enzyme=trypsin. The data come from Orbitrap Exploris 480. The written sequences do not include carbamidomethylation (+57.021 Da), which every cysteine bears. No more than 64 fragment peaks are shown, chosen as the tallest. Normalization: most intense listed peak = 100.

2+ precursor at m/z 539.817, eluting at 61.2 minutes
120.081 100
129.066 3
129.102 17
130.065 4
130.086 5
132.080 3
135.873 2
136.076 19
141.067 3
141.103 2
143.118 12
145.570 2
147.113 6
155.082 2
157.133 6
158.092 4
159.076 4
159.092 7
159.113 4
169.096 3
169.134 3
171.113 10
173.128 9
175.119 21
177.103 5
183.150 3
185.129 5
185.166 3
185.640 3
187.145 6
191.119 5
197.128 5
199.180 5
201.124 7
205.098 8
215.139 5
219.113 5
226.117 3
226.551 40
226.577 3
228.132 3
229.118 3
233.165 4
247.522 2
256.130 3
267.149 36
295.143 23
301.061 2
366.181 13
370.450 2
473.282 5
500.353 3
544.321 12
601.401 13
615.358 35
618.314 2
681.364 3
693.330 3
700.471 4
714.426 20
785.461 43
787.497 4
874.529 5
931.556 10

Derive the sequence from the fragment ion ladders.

The precursor's neutral mass is 1077.619 Da, given m/z 539.817 and charge 2+.

y ions in order from the C-terminus, measured from water plus a proton (19.018):
y1 175.119: +156.101 = R
y? 500.353: +325.234 = an unread stretch
y? 601.401: +101.048 = T
y? 700.471: +99.070 = V
y? 787.497: +87.026 = S
y? 874.529: +87.032 = S
y? 931.556: +57.027 = G
MH+ exceeds the last y ion by 147.07, corresponding to F

The steps fix FGSSVT(325.234 Da)R, where a mass stands for residues that they leave open.

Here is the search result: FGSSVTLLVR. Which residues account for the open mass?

325.234 Da is LLV, whose residues add up to 325.237.
Peptide mass: 1077.618 Da (calculated).

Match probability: 99%
Ions assigned: 175.119 y1, 500.353 y4, 601.401 y5, 700.471 y6, 787.497 y7, 874.529 y8, 931.556 y9, 205.098 b2, 158.092 y1-17, 177.103 a2, 120.081 F immonium